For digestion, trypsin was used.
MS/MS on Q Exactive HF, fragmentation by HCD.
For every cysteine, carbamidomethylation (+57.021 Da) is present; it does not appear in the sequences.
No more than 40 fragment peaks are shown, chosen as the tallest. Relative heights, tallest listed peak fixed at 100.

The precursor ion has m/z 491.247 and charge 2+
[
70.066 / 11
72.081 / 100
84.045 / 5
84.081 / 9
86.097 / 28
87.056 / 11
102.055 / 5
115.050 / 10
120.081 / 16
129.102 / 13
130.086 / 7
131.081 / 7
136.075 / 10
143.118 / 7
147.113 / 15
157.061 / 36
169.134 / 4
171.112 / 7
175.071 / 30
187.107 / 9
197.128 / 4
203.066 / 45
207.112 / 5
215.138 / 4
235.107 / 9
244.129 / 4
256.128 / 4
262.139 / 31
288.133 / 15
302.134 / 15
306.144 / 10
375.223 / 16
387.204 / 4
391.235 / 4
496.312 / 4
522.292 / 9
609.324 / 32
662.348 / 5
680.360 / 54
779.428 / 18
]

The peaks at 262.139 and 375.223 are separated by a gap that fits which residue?
They sit 113.084 apart, and that matches leucine or isoleucine (L/I) (residue mass 113.084).

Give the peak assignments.
147.113 y1
262.139 y2
375.223 y3
522.292 y4
609.324 y5
680.360 y6
779.428 y7
203.066 b2
302.134 b3
129.102 y1-H2O
130.086 y1-NH3
244.129 y2-H2O
662.348 y6-H2O
175.071 a2
143.118 int(VA-CO)
171.112 int(VA)
207.112 int(SF-CO)
235.107 int(SF)
288.133 int(ASF-H2O)
306.144 int(ASF)
72.081 immonium V
84.081 immonium K-NH3
86.097 immonium L/I
120.081 immonium F

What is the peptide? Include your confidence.
SDVASFIDK
Confidence in the match: 0.99

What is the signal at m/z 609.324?
m/z 609.324 is due to y5, that is, the last 5 residues (SFIDK), charge 1+.

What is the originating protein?
Zinc-ribbon domain-containing protein (PBR_1322, D8DWR6), residues 326 to 334.

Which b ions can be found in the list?
b2 and b3.